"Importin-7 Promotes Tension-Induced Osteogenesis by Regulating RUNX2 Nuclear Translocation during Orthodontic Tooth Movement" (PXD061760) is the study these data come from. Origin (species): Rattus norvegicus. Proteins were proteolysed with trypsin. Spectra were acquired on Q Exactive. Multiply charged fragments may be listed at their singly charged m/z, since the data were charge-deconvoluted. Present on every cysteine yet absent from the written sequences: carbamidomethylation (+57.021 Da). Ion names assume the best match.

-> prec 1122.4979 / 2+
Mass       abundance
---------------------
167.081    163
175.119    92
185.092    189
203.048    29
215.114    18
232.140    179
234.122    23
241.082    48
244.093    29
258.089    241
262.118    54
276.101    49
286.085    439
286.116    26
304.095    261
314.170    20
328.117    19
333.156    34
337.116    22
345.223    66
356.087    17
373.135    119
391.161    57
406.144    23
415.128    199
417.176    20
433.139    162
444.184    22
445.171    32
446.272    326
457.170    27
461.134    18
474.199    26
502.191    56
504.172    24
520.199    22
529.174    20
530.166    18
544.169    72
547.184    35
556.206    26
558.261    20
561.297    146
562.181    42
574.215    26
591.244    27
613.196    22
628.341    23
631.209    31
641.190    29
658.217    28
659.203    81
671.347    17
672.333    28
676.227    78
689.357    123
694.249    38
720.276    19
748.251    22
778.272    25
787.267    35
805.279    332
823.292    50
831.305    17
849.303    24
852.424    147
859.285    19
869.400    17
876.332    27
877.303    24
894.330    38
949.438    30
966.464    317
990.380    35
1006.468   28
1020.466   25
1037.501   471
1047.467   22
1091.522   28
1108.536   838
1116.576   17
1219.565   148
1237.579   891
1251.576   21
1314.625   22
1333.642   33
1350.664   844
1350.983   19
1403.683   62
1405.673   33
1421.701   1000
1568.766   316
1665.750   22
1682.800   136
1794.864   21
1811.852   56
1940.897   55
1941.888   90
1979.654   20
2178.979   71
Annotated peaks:
y(1)	175.119
y(2)	232.140
y(3)	345.223
y(4)	446.272
y(5)	561.297
y(6)	689.357
y(7)	852.424
y(8)	966.464
y(9)	1037.501
y(10)	1108.536
y(11)	1237.579
y(12)	1350.664
y(13)	1421.701
y(14)	1568.766
y(15)	1682.800
y(16)	1811.852
y(17)	1940.897
b(2)	304.095
b(3)	433.139
b(4)	562.181
b(5)	676.227
b(6)	823.292
b(7)	894.330
y(2)-NH3	215.114
y(6)-H2O	671.347
y(6)-NH3	672.333
y(8)-NH3	949.438
y(9)-NH3	1020.466
y(11)-H2O	1219.565
y(12)-NH3	1333.642
y(13)-H2O	1403.683
b(2)-H2O	286.085
b(3)-H2O	415.128
b(4)-H2O	544.169
b(5)-H2O	658.217
b(5)-NH3	659.203
b(6)-H2O	805.279
b(7)-NH3	877.303
b(8)-NH3	990.380
a(2)	276.101
int(NF-CO)	234.122
int(EN)	244.093
int(NF)	262.118
int(ALE)	314.170
int(NFA)	333.156
int(EEN)	373.135
int(ENF)	391.161
int(MEEN)	504.172
y(17)+i	1941.888
Top hit: [Carbamyl]-EMEENFALEAANYQDTIGR [0.45]
Precursor neutral mass: 2242.981 Da